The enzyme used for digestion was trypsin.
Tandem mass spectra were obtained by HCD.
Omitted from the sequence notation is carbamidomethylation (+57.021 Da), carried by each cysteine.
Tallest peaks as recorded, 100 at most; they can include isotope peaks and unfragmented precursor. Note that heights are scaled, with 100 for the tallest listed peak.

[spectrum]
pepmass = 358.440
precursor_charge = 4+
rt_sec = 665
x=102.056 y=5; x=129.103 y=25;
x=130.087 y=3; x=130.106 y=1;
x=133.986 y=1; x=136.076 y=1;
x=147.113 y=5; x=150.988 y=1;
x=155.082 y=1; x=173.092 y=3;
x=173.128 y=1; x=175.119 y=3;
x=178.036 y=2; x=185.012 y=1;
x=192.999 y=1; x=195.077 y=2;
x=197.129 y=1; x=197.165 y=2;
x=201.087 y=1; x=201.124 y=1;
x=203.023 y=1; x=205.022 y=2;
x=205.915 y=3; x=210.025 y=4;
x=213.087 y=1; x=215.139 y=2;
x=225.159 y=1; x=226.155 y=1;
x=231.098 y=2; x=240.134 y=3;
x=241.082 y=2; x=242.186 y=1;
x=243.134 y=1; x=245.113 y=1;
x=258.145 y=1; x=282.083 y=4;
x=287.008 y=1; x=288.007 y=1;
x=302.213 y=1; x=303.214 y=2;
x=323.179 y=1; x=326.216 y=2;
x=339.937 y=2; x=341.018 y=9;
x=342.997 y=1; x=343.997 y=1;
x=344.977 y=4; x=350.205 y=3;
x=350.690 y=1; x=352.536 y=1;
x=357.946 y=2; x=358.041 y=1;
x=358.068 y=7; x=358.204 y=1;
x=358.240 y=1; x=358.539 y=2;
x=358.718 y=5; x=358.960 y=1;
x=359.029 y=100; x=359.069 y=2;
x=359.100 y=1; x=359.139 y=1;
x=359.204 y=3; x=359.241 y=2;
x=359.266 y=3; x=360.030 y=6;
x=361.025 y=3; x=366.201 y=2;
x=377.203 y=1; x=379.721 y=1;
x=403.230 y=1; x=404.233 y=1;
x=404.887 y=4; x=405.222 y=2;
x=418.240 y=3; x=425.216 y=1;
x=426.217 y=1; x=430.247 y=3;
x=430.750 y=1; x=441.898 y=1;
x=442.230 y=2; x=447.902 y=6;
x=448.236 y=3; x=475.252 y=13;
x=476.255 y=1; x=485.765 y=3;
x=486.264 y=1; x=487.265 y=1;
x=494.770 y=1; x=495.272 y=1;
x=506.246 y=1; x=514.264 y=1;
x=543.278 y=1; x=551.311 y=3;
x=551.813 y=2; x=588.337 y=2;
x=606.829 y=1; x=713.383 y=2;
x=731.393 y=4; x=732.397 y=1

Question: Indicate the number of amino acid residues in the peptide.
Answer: Residue count: 12.

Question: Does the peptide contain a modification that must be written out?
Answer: The answer is no.

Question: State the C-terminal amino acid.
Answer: K, lysine.

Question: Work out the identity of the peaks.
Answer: 102.056 -> imm E, 129.103 -> y1-H2O, 130.087 -> y1-NH3, 130.106 -> y1-H2O M+1, 147.113 -> y1, 173.092 -> a2, 201.087 -> b2, 245.113 -> y4-NH3++, 258.145 -> y2-H2O, 366.201 -> y6++, 377.203 -> y3, 430.247 -> y7++, 430.750 -> y7++ M+1, 485.765 -> y8-H2O++, 486.264 -> y8-H2O++ M+1, 494.770 -> y8++, 495.272 -> y8++ M+1, 506.246 -> y4, 551.311 -> y9++, 551.813 -> y9++ M+1, 606.829 -> y10-H2O++, 713.383 -> y6-H2O, 731.393 -> y6, 732.397 -> y6 M+1

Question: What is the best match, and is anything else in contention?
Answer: AEELEKPKETEK
Certainty: confident, 99%

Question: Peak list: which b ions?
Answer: b2.